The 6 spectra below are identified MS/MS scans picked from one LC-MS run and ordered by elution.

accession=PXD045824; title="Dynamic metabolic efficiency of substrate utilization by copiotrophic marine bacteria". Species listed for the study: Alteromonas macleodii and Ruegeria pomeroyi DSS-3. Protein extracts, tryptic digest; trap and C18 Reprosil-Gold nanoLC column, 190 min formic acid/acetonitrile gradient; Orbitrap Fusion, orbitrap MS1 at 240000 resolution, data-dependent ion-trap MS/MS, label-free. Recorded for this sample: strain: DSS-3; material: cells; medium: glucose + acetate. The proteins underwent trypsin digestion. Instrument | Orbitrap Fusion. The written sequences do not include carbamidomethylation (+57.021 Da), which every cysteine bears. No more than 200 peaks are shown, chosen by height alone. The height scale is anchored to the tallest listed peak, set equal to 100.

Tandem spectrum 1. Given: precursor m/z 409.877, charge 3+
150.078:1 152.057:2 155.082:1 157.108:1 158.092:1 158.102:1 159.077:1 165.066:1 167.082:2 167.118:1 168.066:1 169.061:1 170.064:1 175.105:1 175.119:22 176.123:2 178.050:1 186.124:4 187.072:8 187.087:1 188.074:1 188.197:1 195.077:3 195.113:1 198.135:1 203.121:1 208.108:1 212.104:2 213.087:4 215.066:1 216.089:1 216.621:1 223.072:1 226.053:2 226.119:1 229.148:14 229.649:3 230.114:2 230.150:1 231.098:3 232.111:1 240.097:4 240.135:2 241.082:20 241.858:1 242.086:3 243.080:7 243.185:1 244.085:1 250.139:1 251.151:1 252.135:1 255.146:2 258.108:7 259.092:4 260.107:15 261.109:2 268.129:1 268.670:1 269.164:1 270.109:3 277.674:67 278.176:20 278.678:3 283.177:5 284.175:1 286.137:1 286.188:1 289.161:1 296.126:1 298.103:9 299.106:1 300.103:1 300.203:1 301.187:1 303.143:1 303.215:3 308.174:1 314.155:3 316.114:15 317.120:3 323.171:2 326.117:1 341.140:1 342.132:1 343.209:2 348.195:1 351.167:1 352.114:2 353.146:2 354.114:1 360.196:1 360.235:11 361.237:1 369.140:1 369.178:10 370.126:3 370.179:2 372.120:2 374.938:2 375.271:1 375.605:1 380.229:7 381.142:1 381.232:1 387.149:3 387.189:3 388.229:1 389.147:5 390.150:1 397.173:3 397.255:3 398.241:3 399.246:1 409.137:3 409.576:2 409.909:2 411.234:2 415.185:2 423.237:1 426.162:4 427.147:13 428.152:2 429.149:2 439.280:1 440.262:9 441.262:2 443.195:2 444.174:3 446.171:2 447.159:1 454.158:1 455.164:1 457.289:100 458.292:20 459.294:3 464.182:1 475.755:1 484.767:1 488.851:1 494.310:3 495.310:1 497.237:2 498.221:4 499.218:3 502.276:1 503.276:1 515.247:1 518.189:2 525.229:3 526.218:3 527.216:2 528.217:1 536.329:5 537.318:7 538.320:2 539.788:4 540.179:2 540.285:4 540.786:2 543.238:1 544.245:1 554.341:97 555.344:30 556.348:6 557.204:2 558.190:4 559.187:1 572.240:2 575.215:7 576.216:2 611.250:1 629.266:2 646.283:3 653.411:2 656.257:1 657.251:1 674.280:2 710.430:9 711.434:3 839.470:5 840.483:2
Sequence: MQEEGVPPGKR
Probability correct: 0.99
PTMs: none
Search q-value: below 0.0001
Protein: Glutamate racemase (murI, Q5LS93)
Species: Ruegeria pomeroyi
Peak labels: y1 = 175.12, y2 = 303.22, y3 = 360.24, y4 = 457.29, y4++ = 229.15, y5 = 554.34, y5++ = 277.67, y6 = 653.41, y7 = 710.43, y8 = 839.47, y9++ = 484.77, b2 = 260.11, b3 = 389.15, b4 = 518.19, b5 = 575.22, b6 = 674.28, y1-H2O = 157.11, y1-NH3 = 158.09, y2-NH3 = 286.19, y3-NH3 = 343.21, y4-H2O = 439.28, y4-NH3 = 440.26, y5-NH3 = 537.32, y5-NH3++ = 269.16, y9-H2O++ = 475.76, y10-H2O++ = 539.79, b2-NH3 = 243.08, b3-NH3 = 372.12, b5-H2O = 557.20, b5-NH3 = 558.19, b6-NH3 = 657.25, a2 = 232.11, a6 = 646.28, internal PG = 155.08, internal EG-CO = 159.08, internal PP-CO = 167.12, internal EG-H2O = 169.06, internal GK = 186.12, internal EG = 187.07, internal PP = 195.11, internal QE-CO = 230.11, internal EE-CO = 231.10, internal QE-H2O = 240.10, internal EE-H2O = 241.08, internal PPG = 252.14, internal QE = 258.11, internal EE = 259.09, internal PGK = 283.18, internal EEG-H2O = 298.10, internal EEG = 316.11, internal QEE-H2O = 369.14, internal PPGK = 380.23, internal QEE = 387.15, internal EEGV = 415.19, internal QEEG = 444.17, y1 M+1 = 176.12, internal EG M+1 = 188.07, y4++ M+1 = 229.65, y4++ M+2 = 230.15, internal EE-H2O M+1 = 242.09, b2-NH3 M+1 = 244.09, b2 M+1 = 261.11, y5++ M+1 = 278.18, y5++ M+2 = 278.68, internal EEG-H2O M+1 = 299.11, internal EEG M+1 = 317.12, y3 M+1 = 361.24, internal PPGK M+1 = 381.23, b3 M+1 = 390.15, y4-NH3 M+1 = 441.26, y4 M+1 = 458.29, y4 M+2 = 459.29, y5-NH3 M+1 = 538.32, y5 M+1 = 555.34, y5 M+2 = 556.35, b5 M+1 = 576.22, y7 M+1 = 711.43

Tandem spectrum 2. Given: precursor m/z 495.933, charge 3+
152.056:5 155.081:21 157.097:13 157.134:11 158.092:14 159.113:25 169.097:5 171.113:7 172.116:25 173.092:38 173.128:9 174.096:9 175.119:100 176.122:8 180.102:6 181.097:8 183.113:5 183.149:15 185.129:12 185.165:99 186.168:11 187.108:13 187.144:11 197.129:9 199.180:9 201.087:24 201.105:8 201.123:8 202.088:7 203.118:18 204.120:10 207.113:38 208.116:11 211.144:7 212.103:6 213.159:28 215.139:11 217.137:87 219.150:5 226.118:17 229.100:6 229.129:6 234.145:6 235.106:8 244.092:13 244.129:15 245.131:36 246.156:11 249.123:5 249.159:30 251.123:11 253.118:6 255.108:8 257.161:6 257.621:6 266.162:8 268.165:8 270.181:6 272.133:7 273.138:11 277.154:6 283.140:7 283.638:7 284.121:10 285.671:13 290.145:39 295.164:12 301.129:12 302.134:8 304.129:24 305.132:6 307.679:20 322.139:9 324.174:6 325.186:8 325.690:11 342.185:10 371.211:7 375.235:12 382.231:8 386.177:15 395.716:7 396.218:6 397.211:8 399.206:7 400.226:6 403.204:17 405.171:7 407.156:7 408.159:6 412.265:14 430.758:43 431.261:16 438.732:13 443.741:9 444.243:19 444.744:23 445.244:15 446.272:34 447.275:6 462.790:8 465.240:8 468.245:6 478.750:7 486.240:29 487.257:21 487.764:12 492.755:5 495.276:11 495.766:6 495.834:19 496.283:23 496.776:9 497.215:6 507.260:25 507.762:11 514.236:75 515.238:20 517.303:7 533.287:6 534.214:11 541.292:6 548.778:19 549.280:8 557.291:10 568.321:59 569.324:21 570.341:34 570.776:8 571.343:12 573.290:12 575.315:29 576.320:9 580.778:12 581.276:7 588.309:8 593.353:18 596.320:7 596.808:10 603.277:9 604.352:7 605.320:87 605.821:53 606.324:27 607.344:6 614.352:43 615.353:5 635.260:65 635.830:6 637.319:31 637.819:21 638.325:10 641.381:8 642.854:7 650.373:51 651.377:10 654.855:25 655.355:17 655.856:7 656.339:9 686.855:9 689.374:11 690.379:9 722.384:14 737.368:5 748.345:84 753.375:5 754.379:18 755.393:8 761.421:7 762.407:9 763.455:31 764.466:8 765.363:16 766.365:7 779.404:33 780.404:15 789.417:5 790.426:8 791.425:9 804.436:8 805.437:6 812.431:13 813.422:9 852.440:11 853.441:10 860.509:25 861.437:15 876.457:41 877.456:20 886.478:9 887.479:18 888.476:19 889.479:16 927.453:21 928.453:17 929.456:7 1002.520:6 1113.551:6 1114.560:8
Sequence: LVLM[Oxidation]GPRDEAAAAR
Probability correct: 0.90
PTMs: oxidation on M4
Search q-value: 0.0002
Protein: 3-methylmercaptopropionyl-CoA ligase (dmdB, Q5LRT0)
Species: Ruegeria pomeroyi
Peak labels: y1 = 175.12, y2 = 246.16, y6 = 588.31, y9++ = 478.75, y10++ = 507.26, y11++ = 580.78, y12++ = 637.32, y13++ = 686.86, b2 = 213.16, b13++ = 656.34, y1-NH3 = 158.09, y2-NH3 = 229.13, y11-CH4SO++ = 548.78, y12-CH4SO++ = 605.32, y13-CH4SO++ = 654.86, a2 = 185.17, y1 M+1 = 176.12, a2 M+1 = 186.17, y10++ M+1 = 507.76, y11-CH4SO++ M+1 = 549.28, y11++ M+1 = 581.28, y12-CH4SO++ M+1 = 605.82, y12-CH4SO++ M+2 = 606.32, y12++ M+1 = 637.82, y12++ M+2 = 638.33, y13-CH4SO++ M+1 = 655.36, y13-CH4SO++ M+2 = 655.86
Further peaks fit a co-eluting peptide: DRNQPPGFEATVR, 3+, precursor 496.25. Ions: b2 = 272.13, y3 = 375.24, b3 = 386.18, y4 = 446.27, b4 = 514.24, y5 = 575.32, y6 = 722.38, b7 = 765.36, y7 = 779.40, y8 = 876.46

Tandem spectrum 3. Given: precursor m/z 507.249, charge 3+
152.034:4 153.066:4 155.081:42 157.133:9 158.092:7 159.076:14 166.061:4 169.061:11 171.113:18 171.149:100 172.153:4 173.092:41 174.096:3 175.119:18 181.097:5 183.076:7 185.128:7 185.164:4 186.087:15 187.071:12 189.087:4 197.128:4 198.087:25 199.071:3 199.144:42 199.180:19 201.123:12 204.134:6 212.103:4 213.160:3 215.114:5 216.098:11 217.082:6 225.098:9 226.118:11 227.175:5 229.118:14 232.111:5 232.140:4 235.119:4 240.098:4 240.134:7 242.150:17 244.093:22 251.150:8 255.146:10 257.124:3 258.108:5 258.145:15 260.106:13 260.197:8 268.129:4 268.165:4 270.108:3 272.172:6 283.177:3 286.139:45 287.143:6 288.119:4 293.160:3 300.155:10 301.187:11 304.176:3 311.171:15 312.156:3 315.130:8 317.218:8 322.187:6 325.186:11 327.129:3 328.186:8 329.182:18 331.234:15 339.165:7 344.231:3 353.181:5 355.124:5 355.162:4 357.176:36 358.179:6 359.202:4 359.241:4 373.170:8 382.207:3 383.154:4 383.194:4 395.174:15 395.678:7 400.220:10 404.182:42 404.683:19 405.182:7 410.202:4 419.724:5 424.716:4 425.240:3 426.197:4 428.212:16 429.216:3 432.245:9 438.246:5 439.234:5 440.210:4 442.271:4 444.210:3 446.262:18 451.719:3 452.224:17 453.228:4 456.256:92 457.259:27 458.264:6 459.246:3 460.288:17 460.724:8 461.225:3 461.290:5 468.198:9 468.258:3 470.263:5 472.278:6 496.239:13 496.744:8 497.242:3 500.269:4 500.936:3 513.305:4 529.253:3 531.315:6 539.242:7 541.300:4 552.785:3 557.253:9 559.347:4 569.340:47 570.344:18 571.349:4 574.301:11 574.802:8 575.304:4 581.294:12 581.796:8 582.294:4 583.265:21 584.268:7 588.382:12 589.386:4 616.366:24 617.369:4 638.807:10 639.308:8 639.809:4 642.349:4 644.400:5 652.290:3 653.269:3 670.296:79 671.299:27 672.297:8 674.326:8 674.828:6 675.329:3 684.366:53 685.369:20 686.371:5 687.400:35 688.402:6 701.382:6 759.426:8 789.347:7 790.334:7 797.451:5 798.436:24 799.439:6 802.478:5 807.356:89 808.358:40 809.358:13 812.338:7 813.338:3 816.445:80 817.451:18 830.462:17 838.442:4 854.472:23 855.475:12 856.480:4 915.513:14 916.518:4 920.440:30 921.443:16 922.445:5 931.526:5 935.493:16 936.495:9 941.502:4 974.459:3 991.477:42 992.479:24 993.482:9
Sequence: ATADGIAIHSMGYGR
Probability correct: 0.99
PTMs: none
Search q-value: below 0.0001
Protein: Branched-chain amino acid ABC transporter, periplasmic branched-chain amino acid binding protein, putative (SPO3291, Q5LNC1)
Species: Ruegeria pomeroyi
Peak labels: y1 = 175.12, y2 = 232.14, y4 = 452.22, y5 = 583.27, y6 = 670.30, y7 = 807.36, y7++ = 404.18, y8 = 920.44, y8++ = 460.72, y9 = 991.48, y9++ = 496.24, y10++ = 552.79, y11++ = 581.29, y12++ = 638.81, y13++ = 674.33, b2 = 173.09, y1-NH3 = 158.09, y2-NH3 = 215.11, y6-H2O = 652.29, y6-NH3 = 653.27, y7-H2O = 789.35, y7-NH3 = 790.33, y7-H2O++ = 395.17, y8-H2O++ = 451.72, y9-NH3 = 974.46, b2-H2O = 155.08, b3-H2O = 226.12, internal GIA = 242.15, internal ADG = 244.09, internal TAD-H2O = 270.11, internal DGI = 286.14, internal TAD = 288.12, internal AIH = 322.19, internal ADGI = 357.18, b2 M+1 = 174.10, internal DGI M+1 = 287.14, internal ADGI M+1 = 358.18, y7-H2O++ M+1 = 395.68, y7++ M+1 = 404.68, y7++ M+2 = 405.18, y4 M+1 = 453.23, y8++ M+1 = 461.23, y9++ M+1 = 496.74, y9++ M+2 = 497.24, y11++ M+1 = 581.80, y11++ M+2 = 582.29, y5 M+1 = 584.27, y12++ M+1 = 639.31, y12++ M+2 = 639.81, y6 M+1 = 671.30, y6 M+2 = 672.30, y13++ M+1 = 674.83, y13++ M+2 = 675.33, y7 M+1 = 808.36, y7 M+2 = 809.36, y8 M+1 = 921.44, y8 M+2 = 922.45, y9 M+1 = 992.48, y9 M+2 = 993.48
Further peaks fit a co-eluting peptide: ASGLDLPSPR, 2+, precursor 506.78. Ions: b2 = 159.08, b3 = 216.10, y2 = 272.17, b4 = 329.18, y3 = 359.20, b5 = 444.21, y4 = 456.26, y5 = 569.34, y6 = 684.37, y7 = 797.45, y8 = 854.47, y9 = 941.50

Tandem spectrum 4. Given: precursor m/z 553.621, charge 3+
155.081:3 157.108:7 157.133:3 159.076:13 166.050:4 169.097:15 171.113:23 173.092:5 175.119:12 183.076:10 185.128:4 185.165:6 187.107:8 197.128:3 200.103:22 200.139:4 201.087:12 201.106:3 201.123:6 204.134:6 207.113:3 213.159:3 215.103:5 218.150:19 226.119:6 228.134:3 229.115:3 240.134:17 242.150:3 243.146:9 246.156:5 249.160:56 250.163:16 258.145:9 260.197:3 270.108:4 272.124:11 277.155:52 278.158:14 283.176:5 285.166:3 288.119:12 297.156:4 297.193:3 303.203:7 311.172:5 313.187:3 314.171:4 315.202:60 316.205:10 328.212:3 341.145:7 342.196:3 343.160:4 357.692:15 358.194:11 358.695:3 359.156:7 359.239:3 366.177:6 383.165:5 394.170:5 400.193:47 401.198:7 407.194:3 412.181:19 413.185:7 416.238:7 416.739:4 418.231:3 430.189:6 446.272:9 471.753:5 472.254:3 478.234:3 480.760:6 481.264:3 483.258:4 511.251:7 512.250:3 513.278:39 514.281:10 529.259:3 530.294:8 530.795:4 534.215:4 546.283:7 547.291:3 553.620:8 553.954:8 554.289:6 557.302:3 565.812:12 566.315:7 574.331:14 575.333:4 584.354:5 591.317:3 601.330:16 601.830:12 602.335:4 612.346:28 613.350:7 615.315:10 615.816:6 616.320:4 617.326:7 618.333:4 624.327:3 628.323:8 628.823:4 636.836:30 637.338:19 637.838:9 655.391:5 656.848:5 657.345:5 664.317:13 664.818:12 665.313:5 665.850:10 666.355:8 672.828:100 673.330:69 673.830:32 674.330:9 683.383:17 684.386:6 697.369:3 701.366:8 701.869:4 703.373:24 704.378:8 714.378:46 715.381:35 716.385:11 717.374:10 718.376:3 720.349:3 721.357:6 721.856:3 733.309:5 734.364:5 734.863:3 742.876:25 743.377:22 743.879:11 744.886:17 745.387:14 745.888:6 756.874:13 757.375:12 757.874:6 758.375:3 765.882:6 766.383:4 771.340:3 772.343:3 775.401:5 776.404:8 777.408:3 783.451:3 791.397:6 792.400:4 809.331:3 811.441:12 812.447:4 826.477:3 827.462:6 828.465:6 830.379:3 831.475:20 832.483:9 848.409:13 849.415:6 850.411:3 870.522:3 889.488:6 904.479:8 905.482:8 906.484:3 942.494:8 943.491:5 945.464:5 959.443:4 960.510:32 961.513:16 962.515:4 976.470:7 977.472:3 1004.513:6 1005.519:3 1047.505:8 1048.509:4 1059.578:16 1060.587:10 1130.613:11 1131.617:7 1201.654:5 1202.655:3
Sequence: RQDIVAQMMRDPAK
Probability correct: 0.99
PTMs: none
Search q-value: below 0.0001
Protein: NADH-quinone oxidoreductase subunit J (nuoJ, Q5LPT2)
Species: Ruegeria pomeroyi
Peak labels: y2 = 218.15, y3 = 315.20, y6 = 717.37, y7 = 848.41, y8 = 976.47, y9 = 1047.51, b2 = 285.17, b3 = 400.19, b4 = 513.28, b5 = 612.35, b6 = 683.38, b6++ = 342.20, b7 = 811.44, b10++ = 615.32, b11++ = 672.83, b12++ = 721.36, b13++ = 756.87, y2-H2O = 200.14, y2-NH3 = 201.12, y3-H2O = 297.19, y8-NH3 = 959.44, y13-H2O++ = 742.88, b3-NH3 = 383.17, b11-NH3++ = 664.32, a5 = 584.35, a6 = 655.39, a7 = 783.45, precursor+++ = 553.62, internal MMRD = 534.22, y3 M+1 = 316.21, b3 M+1 = 401.20, b4 M+1 = 514.28, precursor+++ M+1 = 553.95, precursor+++ M+2 = 554.29, b5 M+1 = 613.35, b10++ M+1 = 615.82, b10++ M+2 = 616.32, b11-NH3++ M+1 = 664.82, b11++ M+1 = 673.33, b11++ M+2 = 673.83, b11++ M+3 = 674.33, b6 M+1 = 684.39, y6 M+1 = 718.38, b12++ M+1 = 721.86, y13-H2O++ M+1 = 743.38, y13-H2O++ M+2 = 743.88, b13++ M+1 = 757.38, b13++ M+2 = 757.87, b13++ M+3 = 758.38, b7 M+1 = 812.45, y7 M+1 = 849.42, y7 M+2 = 850.41, y8 M+1 = 977.47, y9 M+1 = 1048.51
Further peaks fit a co-eluting peptide: GLSAEAAVEKEQSLAR, 3+, precursor 553.63. Ions: b2 = 171.11, y1 = 175.12, y2 = 246.16, b3 = 258.15, y3 = 359.24, y4 = 446.27, b6 = 529.26, y5 = 574.33, y6 = 703.37, y8 = 960.51, y9 = 1059.58, y10 = 1130.61, y11 = 1201.65

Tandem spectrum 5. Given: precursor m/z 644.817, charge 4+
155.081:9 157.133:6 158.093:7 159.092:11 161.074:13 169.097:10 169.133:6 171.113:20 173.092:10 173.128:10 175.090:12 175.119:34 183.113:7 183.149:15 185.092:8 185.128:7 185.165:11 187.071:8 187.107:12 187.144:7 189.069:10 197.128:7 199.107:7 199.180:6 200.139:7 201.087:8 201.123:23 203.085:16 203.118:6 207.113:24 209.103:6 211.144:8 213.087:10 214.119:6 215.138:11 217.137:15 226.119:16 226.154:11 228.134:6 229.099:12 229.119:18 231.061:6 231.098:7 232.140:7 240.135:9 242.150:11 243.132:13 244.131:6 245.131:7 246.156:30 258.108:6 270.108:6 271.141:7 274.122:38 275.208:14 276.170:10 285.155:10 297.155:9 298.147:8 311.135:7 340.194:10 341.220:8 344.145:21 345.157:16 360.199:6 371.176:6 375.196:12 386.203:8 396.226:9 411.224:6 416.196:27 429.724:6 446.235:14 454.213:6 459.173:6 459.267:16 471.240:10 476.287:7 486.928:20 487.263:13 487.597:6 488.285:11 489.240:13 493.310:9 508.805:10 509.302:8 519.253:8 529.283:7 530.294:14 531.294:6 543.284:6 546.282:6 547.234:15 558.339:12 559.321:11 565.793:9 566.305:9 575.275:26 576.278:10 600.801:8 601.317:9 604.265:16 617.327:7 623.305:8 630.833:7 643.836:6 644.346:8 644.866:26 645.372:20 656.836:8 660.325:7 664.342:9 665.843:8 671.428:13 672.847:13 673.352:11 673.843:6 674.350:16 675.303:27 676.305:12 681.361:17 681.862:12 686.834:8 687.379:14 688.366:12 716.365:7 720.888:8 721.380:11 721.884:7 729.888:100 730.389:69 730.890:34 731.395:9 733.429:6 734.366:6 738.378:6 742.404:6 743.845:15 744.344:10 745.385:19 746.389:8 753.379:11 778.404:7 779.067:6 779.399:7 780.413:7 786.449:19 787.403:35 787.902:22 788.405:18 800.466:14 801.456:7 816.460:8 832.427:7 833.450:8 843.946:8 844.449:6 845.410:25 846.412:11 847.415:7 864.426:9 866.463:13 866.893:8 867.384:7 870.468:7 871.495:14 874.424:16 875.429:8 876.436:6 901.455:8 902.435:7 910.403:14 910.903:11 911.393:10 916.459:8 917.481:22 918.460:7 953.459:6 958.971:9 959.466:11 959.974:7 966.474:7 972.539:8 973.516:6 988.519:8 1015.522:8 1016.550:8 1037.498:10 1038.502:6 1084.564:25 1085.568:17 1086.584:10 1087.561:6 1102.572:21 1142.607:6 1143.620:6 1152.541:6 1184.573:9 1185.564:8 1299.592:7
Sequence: AAMAAMLDDIDPTEDNRGPVAFKK
Probability correct: 0.98
PTMs: none
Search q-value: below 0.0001
Protein: Carbon monoxide dehydrogenase, medium subunit (coxM, Q5LQT7)
Species: Ruegeria pomeroyi
Peak labels: y2 = 275.21, y4 = 493.31, y9++ = 508.81, y11++ = 630.83, y12++ = 681.36, y13++ = 729.89, y13+++ = 486.93, y14++ = 787.40, y15++ = 843.95, y16++ = 901.46, y17++ = 958.97, y18++ = 1015.52, b3 = 274.12, b4 = 345.16, b5 = 416.20, b6 = 547.23, b7 = 660.33, y4-NH3 = 476.29, y12-NH3++ = 672.85, y13-H2O++ = 720.89, y13-NH3++ = 721.38, y14-H2O++ = 778.40, internal LDD = 344.15, internal DDID = 459.17, y13+++ M+1 = 487.26, y13+++ M+2 = 487.60, y9++ M+1 = 509.30, y12-NH3++ M+1 = 673.35, y12++ M+1 = 681.86, y13-NH3++ M+1 = 721.88, y13++ M+1 = 730.39, y13++ M+2 = 730.89, y13++ M+3 = 731.40, y14++ M+1 = 787.90, y14++ M+2 = 788.41, y15++ M+1 = 844.45, y17++ M+1 = 959.47, y17++ M+2 = 959.97
Further peaks fit a co-eluting peptide: AYKLEEVAADKAAKPLEAVEAEAR, 4+, precursor 643.84. Ions: y1 = 175.12, y2 = 246.16, y3 = 375.20, y4 = 446.24, y5 = 575.28, y6 = 674.35, b6 = 734.37, y7 = 745.39, y8 = 874.42, y10 = 1084.56

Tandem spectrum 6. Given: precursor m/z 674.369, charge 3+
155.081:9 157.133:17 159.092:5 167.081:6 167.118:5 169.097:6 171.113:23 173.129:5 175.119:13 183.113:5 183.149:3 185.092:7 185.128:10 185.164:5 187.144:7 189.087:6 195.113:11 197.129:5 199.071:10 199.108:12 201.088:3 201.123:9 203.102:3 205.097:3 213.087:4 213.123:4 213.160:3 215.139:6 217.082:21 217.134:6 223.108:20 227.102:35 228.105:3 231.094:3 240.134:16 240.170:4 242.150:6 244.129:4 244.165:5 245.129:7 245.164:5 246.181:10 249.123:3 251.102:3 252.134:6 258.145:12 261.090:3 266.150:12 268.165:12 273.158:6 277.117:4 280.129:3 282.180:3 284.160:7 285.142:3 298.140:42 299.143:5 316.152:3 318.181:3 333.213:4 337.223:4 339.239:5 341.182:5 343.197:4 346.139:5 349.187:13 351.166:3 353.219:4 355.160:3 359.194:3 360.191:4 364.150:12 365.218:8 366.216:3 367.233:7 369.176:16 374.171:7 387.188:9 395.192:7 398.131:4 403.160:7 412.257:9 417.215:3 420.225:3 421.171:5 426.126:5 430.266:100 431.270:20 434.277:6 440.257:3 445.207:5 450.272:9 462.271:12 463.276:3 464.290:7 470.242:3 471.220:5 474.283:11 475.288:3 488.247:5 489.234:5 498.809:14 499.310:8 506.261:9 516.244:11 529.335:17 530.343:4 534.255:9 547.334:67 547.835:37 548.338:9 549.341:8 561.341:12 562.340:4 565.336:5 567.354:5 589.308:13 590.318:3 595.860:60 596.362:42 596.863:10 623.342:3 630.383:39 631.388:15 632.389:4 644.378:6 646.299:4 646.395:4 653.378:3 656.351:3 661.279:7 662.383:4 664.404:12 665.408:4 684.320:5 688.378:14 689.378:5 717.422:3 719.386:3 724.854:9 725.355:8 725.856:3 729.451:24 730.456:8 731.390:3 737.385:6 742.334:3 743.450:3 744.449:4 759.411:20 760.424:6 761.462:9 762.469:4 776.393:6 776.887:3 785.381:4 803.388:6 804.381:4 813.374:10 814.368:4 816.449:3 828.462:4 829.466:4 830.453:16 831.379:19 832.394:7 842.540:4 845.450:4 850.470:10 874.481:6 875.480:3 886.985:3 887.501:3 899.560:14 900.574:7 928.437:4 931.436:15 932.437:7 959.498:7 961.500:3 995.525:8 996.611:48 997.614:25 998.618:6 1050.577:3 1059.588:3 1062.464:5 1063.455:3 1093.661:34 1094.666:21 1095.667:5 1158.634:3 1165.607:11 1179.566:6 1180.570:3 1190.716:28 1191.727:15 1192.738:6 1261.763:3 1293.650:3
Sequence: GLSEFPEAPPPGLVTVPSVK
Probability correct: 0.99
PTMs: none
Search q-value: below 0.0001
Protein: Helicase, putative (SPO1417, Q5LTJ7)
Species: Ruegeria pomeroyi
Peak labels: y2 = 246.18, y3 = 333.21, y4 = 430.27, y5 = 529.34, y6 = 630.38, y7 = 729.45, y8 = 842.54, y9 = 899.56, y10 = 996.61, y10++ = 498.81, y11 = 1093.66, y11++ = 547.33, y12 = 1190.72, y12++ = 595.86, b2 = 171.11, b3 = 258.15, b4 = 387.19, b5 = 534.26, b9 = 928.44, b12 = 1179.57, y4-H2O = 412.26, b3-H2O = 240.13, b4-H2O = 369.18, b5-H2O = 516.24, b7-H2O = 742.33, b8-H2O = 813.37, a4 = 359.19, a5 = 506.26, internal PG = 155.08, internal PS-H2O = 167.08, internal PP-CO = 167.12, internal AP = 169.10, internal LS-CO = 173.13, internal LS-H2O = 183.11, internal PS = 185.09, internal LV-CO = 185.16, internal SE-CO = 189.09, internal PP = 195.11, internal VP = 197.13, internal SE-H2O = 199.07, internal PE-CO = 199.11, internal EA = 201.09, internal LS = 201.12, internal LV = 213.16, internal SE = 217.08, internal FP-CO = 217.13, internal PE = 227.10, internal FP = 245.13, internal EF-CO = 249.12, internal PPG = 252.13, internal APP = 266.15, internal PGL = 268.17, internal EF = 277.12, internal PEA-H2O = 280.13, internal VPS = 284.16, internal PEA = 298.14, internal SEF-H2O = 346.14, internal PPPG = 349.19, internal SEF = 364.15, internal PPGL = 365.22, internal PGLV = 367.23, internal EFP = 374.17, internal PEAP = 395.19, internal FPEA = 445.21, internal PPPGL = 462.27, internal PPGLV = 464.29, internal PPPGLV = 561.34, internal PPGLVT = 565.34, internal PGLVTV = 567.35, internal PE M+1 = 228.11, internal PEA M+1 = 299.14, y4 M+1 = 431.27, internal PPPGL M+1 = 463.28, y10++ M+1 = 499.31, y5 M+1 = 530.34, y11++ M+1 = 547.84, y11++ M+2 = 548.34, internal PPPGLV M+1 = 562.34, y12++ M+1 = 596.36, y12++ M+2 = 596.86, y6 M+1 = 631.39, y6 M+2 = 632.39, y7 M+1 = 730.46, y10 M+1 = 997.61, y10 M+2 = 998.62, y11 M+1 = 1094.67, y11 M+2 = 1095.67, b12 M+1 = 1180.57, y12 M+1 = 1191.73, y12 M+2 = 1192.74
Further peaks fit a co-eluting peptide: KALTETDGDMEAAVDWLR, 3+, precursor 674.33. Ions: y1 = 175.12, y3 = 474.28, y4 = 589.31, y5 = 688.38, y6 = 759.41, y7 = 830.45, b9 = 931.44, y8 = 959.50